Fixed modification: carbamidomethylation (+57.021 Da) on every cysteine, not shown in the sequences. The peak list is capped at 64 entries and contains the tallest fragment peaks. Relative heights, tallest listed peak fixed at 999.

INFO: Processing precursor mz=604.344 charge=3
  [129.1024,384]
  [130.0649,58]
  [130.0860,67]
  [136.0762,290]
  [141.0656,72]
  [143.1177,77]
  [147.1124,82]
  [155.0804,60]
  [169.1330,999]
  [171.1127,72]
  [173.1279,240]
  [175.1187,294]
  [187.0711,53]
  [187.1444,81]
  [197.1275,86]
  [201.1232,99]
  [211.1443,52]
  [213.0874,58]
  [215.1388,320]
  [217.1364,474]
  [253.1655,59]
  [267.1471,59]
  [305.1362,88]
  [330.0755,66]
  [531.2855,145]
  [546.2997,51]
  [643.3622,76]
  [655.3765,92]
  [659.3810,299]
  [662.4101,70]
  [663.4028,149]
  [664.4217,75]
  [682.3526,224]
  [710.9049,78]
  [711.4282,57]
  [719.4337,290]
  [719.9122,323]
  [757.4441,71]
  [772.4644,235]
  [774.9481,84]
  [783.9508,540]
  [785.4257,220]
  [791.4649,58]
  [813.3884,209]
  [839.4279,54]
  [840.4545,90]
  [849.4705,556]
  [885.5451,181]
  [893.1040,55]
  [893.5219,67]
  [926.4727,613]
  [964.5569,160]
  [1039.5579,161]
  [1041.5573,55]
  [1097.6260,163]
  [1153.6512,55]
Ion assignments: 147.11: y1 +K, 546.30: y4 +RNE, 659.38: y5 +I, 772.46: y6 +I, 885.55: y7 +I, 1097.63: y9 +PD, 719.43: y12(2+) +LRA, 783.95: y13(2+) +E, 849.47: y14(2+) +M, 643.36: b5, 926.47: b8 +APD, 1039.56: b9 +I, 129.10: y1-H2O, 130.09: y1-NH3, 774.95: y13-H2O(2+), 217.14: a2, 213.09: int(PD)
Peptide call: LMELRAPDIIIRNEK, confident
Monoisotopic mass: 1810.0135 Da | Cleavages seen: 10 of 14 | Precursor neutral mass: 1810.010 Da | Order not shown by the fragments: L4-R5, P7-D8, R12-E14

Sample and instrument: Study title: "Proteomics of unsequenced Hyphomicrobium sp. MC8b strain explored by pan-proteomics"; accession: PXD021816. Sample origin: Hyphomicrobium sp. MC8b. Experimental condition: strain: MC8b; material: cells; medium: mineral minimal medium; time: exponential phase; genome: PRJEB40967. The enzyme used for digestion was trypsin. Data were collected on Q Exactive HF.